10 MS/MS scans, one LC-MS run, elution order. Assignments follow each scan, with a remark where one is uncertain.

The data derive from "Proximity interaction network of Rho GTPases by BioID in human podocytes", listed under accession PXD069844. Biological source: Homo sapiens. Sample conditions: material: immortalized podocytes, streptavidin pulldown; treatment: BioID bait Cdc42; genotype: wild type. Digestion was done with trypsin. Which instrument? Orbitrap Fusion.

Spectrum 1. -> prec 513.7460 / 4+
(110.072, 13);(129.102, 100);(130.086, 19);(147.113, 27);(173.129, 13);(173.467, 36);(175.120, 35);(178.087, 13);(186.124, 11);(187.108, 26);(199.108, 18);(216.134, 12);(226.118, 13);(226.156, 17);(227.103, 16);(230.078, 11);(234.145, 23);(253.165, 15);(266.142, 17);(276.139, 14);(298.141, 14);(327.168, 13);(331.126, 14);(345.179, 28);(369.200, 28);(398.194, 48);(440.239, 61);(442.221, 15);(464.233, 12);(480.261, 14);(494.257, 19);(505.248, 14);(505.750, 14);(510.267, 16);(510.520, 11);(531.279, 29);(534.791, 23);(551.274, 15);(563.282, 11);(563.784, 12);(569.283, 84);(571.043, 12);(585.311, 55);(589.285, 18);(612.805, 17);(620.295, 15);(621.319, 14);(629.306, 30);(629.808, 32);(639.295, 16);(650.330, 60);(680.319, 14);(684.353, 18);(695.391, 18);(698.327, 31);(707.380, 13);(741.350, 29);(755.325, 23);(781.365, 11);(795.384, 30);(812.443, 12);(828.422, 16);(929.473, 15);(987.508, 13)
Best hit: KS[Formyl]TPKEETVNDPEEAGHR
How sure: 45%
Close rivals: [Formyl]-KSTPKEETVNDPEEAGHR - 25%; KST[Formyl]PKEETVNDPEEAGHR - 20%
Too few site-determining ions to place the modification firmly.
From protein: Nucleolar protein 56 (NOP56, O00567)
Marked peaks for the leading candidate: 175.120 -> y1, 369.200 -> y3, 440.239 -> y4, 569.283 -> y5, 698.327 -> y6, 795.384 -> y7, 398.194 -> y7 2+, 345.179 -> b3, 828.422 -> b7, 929.473 -> b8, 629.306 -> b11 2+, 551.274 -> y5-H2O, 276.139 -> y5-H2O 2+, 680.319 -> y6-H2O, 226.118 -> b2-H2O, 227.103 -> b2-NH3, 327.168 -> b3-H2O, 563.282 -> b10-NH3 2+, 620.295 -> b11-H2O 2+, 216.134 -> a2, 110.072 -> Imm-H, 563.784 -> b10-NH3 2+ isotope, 629.808 -> b11 2+ isotope

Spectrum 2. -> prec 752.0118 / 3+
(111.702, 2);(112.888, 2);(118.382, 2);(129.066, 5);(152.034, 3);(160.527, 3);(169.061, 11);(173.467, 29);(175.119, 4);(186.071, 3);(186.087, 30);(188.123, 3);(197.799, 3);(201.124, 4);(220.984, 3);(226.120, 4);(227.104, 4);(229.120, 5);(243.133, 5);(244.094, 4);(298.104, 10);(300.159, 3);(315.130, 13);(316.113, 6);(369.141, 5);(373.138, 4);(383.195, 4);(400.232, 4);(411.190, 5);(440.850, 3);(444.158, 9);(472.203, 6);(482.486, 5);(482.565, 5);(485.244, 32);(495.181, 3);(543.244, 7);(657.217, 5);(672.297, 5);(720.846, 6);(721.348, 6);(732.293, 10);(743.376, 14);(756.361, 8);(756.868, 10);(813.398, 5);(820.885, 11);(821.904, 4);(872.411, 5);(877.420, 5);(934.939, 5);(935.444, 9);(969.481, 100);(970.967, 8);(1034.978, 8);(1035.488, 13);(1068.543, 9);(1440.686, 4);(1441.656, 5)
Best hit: GQEADLEAGGEEVPEAN[Ammonia-loss]GSAGKR
How sure: 65%
Marked peaks: 175.119 -> y1, 743.376 -> y8, 872.411 -> y9, 969.481 -> y10, 485.244 -> y10 2+, 1068.543 -> y11, 1440.686 -> y15, 720.846 -> y15 2+, 756.361 -> y16 2+, 820.885 -> y17 2+, 877.420 -> y18 2+, 934.939 -> y19 2+, 1034.978 -> y21 2+, 186.087 -> b2, 315.130 -> b3, 169.061 -> b2-NH3, 298.104 -> b3-NH3, 369.141 -> b4-NH3, 129.066 -> int AG, 201.124 -> int DL-CO, 227.104 -> int PE, 229.120 -> int DL, 243.133 -> int LE, 244.094 -> int GGE, 300.159 -> int ADL, 316.113 -> int EAD, 373.138 -> int GGEE, 721.348 -> y15 2+ isotope, 756.868 -> y16 2+ isotope, 935.444 -> y19 2+ isotope, 1035.488 -> y21 2+ isotope

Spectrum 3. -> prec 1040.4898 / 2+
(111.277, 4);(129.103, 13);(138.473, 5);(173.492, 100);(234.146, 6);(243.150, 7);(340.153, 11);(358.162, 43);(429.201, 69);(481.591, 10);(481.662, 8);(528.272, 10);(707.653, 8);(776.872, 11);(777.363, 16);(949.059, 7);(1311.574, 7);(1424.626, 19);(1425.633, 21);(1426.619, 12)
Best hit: [Formyl]-ETVAVKPTENNEEEFTSK
How sure: 40%
Marked peaks: 234.146 -> y2, 1424.626 -> y12, 776.872 -> y13 2+, 358.162 -> b3, 429.201 -> b4, 528.272 -> b5, 129.103 -> y1-H2O, 340.153 -> b3-H2O, 1425.633 -> y12 isotope

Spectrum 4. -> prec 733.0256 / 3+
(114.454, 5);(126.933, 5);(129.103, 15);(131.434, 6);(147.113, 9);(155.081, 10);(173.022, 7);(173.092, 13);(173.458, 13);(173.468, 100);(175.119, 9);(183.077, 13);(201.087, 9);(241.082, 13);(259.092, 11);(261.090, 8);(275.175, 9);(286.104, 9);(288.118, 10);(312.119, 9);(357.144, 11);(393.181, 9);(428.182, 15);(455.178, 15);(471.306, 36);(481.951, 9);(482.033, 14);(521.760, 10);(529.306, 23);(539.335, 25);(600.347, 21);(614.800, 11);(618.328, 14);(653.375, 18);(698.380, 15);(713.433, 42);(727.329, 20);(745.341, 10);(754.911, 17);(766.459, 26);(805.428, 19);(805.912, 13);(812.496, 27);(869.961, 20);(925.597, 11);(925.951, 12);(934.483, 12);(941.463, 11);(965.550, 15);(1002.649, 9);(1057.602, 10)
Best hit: EAEEETTNDN[Ammonia-loss]GVLVLEPARK
How sure: 35%
Close rivals: EAEEETTN[Ammonia-loss]DNGVLVLEPARK - 35%
Too few site-determining ions to place the modification firmly.
Marked peaks for the leading candidate: 147.113 -> y1, 471.306 -> y4, 600.347 -> y5, 713.433 -> y6, 812.496 -> y7, 925.597 -> y8, 754.911 -> y14 2+, 805.428 -> y15 2+, 869.961 -> y16 2+, 934.483 -> y17 2+, 201.087 -> b2, 129.103 -> y1-H2O, 925.951 -> y17-NH3 2+, 183.077 -> b2-H2O, 312.119 -> b3-H2O, 173.092 -> a2

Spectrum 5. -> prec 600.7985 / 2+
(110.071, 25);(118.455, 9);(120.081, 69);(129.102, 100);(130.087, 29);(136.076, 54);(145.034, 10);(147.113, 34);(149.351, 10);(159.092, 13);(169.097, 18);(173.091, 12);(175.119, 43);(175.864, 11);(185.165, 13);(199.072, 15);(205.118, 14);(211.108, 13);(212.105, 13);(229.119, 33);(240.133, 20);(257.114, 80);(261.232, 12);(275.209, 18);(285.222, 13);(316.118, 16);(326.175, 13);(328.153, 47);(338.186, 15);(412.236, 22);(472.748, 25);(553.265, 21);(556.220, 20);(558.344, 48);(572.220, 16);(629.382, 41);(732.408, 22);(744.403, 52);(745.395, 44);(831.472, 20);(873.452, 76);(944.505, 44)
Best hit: [Formyl]-DLAEDAPWKK
How sure: 85%
Mods: formylation on the N-terminus | Explained intensity: 58% | Order not shown by the fragments: D1-L2, P7-W8
Marked peaks: 147.113 -> y1, 275.209 -> y2, 558.344 -> y4, 629.382 -> y5, 744.403 -> y6, 873.452 -> y7, 944.505 -> y8, 472.748 -> y8 2+, 257.114 -> b2, 328.153 -> b3, 572.220 -> b5, 129.102 -> y1-H2O, 130.087 -> y1-NH3, 229.119 -> a2, 169.097 -> int AP, 316.118 -> int AED, 412.236 -> int PWK, 159.092 -> Imm-W

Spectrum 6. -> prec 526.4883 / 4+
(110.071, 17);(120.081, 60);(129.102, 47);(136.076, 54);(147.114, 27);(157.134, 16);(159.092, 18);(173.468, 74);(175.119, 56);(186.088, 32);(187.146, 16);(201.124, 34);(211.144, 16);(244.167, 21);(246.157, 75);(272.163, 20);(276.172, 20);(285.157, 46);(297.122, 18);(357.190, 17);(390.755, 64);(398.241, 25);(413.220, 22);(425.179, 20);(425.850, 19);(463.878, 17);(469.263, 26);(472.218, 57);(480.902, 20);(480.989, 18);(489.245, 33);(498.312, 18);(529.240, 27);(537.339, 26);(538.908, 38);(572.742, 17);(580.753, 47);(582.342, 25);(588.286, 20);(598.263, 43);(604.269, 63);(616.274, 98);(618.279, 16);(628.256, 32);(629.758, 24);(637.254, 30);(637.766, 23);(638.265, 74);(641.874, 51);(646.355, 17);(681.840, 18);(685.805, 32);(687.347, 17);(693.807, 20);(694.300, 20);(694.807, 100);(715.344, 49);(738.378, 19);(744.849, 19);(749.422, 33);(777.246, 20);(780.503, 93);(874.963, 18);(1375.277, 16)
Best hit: RAEDGSVIDYELIDQDAR + a calcium ion in place of two protons (+37.947 Da) (site open)
How sure: 90%
From protein: Annexin A2 (ANXA2, P07355)
Marked peaks: 175.119 -> y1, 246.157 -> y2, 489.245 -> y4, 604.269 -> y5, 638.265 -> y10 2+, 694.807 -> y11 2+, 357.190 -> b3, 472.218 -> b4, 529.240 -> b5, 616.274 -> b6, 715.344 -> b7, 572.742 -> b10 2+, 637.254 -> b11 2+, 693.807 -> b12 2+, 629.758 -> y10-NH3 2+, 685.805 -> y11-H2O 2+, 598.263 -> b6-H2O, 628.256 -> b11-H2O 2+, 687.347 -> a7, 136.076 -> Imm-Y

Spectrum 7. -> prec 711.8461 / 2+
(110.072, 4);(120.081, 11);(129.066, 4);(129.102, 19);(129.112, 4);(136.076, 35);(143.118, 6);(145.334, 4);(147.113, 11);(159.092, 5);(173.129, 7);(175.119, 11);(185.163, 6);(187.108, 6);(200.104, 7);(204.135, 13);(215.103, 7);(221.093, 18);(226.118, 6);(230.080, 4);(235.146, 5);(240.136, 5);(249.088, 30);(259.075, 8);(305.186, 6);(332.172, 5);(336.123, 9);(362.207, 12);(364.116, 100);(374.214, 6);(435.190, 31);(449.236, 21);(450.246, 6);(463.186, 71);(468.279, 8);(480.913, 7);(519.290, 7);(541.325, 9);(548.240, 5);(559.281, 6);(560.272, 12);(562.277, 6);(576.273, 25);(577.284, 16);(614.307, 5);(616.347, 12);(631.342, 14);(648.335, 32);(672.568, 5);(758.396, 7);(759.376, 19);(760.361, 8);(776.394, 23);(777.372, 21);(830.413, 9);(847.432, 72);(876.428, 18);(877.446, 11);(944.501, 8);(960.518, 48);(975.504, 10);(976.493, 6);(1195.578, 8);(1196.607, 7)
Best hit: [Formyl]-GYDVIAQAQSGTGK
How sure: 90%
Mods: formylation on the N-terminus | Explained intensity: 68% | Order not shown by the fragments: G1-Y2, A8-Q9
Marked peaks: 147.113 -> y1, 204.135 -> y2, 305.186 -> y3, 362.207 -> y4, 449.236 -> y5, 648.335 -> y7, 776.394 -> y8, 847.432 -> y9, 960.518 -> y10, 249.088 -> b2, 364.116 -> b3, 463.186 -> b4, 576.273 -> b5, 129.102 -> y1-H2O, 187.108 -> y2-NH3, 559.281 -> y6-H2O, 560.272 -> y6-NH3, 759.376 -> y8-NH3, 830.413 -> y9-NH3, 221.093 -> a2, 336.123 -> a3, 435.190 -> a4, 200.104 -> int AQ, 215.103 -> int DV, 136.076 -> Imm-Y

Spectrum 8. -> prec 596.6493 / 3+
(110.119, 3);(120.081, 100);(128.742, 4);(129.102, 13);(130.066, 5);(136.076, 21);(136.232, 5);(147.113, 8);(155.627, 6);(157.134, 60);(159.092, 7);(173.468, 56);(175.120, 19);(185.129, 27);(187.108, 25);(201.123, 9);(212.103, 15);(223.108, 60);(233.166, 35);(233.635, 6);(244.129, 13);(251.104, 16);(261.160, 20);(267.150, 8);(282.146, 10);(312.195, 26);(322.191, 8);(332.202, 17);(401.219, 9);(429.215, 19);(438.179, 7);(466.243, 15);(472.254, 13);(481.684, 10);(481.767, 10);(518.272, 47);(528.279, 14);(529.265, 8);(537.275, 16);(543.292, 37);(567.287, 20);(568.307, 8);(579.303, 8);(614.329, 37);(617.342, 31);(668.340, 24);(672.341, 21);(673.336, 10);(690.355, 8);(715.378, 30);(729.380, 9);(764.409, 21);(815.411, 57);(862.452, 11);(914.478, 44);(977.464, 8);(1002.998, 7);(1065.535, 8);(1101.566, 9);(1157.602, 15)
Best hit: AIFLADGK[Carboxymethyl]VFTTGFSR
How sure: 75%
Marked peaks: 175.120 -> y1, 466.243 -> y4, 567.287 -> y5, 668.340 -> y6, 815.411 -> y7, 914.478 -> y8, 1157.602 -> y10, 579.303 -> y10 2+, 672.341 -> y12 2+, 185.129 -> b2, 332.202 -> b3, 157.134 -> a2, 120.081 -> Imm-F

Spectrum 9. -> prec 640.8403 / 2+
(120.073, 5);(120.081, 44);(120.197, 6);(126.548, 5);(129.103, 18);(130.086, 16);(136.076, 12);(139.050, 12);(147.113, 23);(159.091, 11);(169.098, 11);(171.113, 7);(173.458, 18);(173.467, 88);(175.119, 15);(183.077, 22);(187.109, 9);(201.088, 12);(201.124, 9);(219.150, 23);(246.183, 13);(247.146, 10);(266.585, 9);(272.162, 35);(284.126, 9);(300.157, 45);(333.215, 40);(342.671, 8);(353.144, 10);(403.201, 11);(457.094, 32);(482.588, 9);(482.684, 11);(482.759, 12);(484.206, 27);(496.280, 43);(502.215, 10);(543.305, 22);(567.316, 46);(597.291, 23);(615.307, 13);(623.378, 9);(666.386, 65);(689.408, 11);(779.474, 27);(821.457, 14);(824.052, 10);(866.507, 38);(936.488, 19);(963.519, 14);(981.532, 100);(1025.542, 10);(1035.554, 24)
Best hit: [Formyl]-TAVDSLVAYSVK
How sure: 90%
Mods: formylation on the N-terminus | Explained intensity: 60% | From protein: Cytoskeleton-associated protein 4 (CKAP4, Q07065) | Order not shown by the fragments: T1-A2
Marked peaks: 147.113 -> y1, 246.183 -> y2, 333.215 -> y3, 496.280 -> y4, 567.316 -> y5, 666.386 -> y6, 779.474 -> y7, 866.507 -> y8, 981.532 -> y9, 201.088 -> b2, 300.157 -> b3, 502.215 -> b5, 615.307 -> b6, 129.103 -> y1-H2O, 130.086 -> y1-NH3, 963.519 -> y9-H2O, 482.759 -> y9-NH3 2+, 183.077 -> b2-H2O, 484.206 -> b5-H2O, 597.291 -> b6-H2O, 272.162 -> a3, 169.098 -> int SV-H2O, 171.113 -> int AV, 187.109 -> int SV, 201.124 -> int SL, 136.076 -> Imm-Y

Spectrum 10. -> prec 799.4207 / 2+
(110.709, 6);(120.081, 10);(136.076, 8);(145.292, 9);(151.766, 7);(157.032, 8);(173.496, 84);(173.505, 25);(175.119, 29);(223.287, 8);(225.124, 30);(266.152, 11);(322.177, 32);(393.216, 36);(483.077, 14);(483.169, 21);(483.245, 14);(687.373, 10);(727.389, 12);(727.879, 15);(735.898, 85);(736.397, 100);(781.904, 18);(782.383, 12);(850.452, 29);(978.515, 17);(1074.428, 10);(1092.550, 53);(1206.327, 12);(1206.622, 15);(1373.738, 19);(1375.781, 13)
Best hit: [Formyl]-VPPAINQFTQALDR
How sure: 90%
Mods: formylation on the N-terminus | Explained intensity: 61% | From protein: Large ribosomal subunit protein eL8 (RPL7A, P62424) | Order not shown by the fragments: F8-D13
Marked peaks: 175.119 -> y1, 850.452 -> y7, 978.515 -> y8, 1092.550 -> y9, 1373.738 -> y12, 687.373 -> y12 2+, 735.898 -> y13 2+, 225.124 -> b2, 322.177 -> b3, 393.216 -> b4, 727.389 -> y13-NH3 2+, 266.152 -> int PPA, 120.081 -> Imm-F, 736.397 -> y13 2+ isotope